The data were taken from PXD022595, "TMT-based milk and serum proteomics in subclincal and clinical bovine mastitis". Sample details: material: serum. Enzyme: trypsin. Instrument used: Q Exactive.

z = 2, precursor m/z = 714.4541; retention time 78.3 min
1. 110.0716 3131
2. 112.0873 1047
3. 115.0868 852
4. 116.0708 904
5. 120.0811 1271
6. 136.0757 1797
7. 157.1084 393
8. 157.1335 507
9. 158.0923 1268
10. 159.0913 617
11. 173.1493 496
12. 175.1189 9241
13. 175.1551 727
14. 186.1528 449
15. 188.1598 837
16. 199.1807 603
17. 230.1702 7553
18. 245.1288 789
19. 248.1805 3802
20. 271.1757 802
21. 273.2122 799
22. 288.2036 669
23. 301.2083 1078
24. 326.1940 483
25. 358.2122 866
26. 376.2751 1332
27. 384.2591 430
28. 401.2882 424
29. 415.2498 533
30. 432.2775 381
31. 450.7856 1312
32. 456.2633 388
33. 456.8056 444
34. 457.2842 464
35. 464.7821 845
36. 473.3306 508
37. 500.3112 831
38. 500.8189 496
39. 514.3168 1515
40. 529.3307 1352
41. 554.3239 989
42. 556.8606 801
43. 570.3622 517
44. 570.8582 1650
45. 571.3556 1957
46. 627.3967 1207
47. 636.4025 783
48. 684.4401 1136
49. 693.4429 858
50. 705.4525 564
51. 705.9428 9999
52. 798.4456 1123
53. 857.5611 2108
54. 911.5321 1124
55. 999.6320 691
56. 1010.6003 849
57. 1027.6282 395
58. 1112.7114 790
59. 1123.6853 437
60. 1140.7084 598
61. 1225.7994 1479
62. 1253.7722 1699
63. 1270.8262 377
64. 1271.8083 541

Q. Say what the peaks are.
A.
  175.1189 y1
  288.2036 y2
  401.2882 y3
  857.5611 y7
  301.2083 b1
  415.2498 b2
  571.3556 b3
  464.7821 b6++
  1027.6282 b7
  514.3168 b7++
  1140.7084 b8
  570.8582 b8++
  627.3967 b9++
  157.1084 y1-H2O
  158.0923 y1-NH3
  271.1757 y2-NH3
  384.2591 y3-NH3
  554.3239 b3-NH3
  798.4456 b5-NH3
  911.5321 b6-NH3
  456.2633 b6-NH3++
  1010.6003 b7-NH3
  1123.6853 b8-NH3
  273.2122 a1
  999.6320 a7
  1112.7114 a8
  705.4525 parent-H2O++
  705.9428 parent-NH3++
  245.1288 int PF
  358.2122 int PFL
  457.2842 int PFLV
  570.3622 int PFLVL
  112.0873 imm. R-NH3
  120.0811 imm. F
  230.1702 tag ion

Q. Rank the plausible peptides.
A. [+229.1629]-ANRPFLVLIR - secure, 99%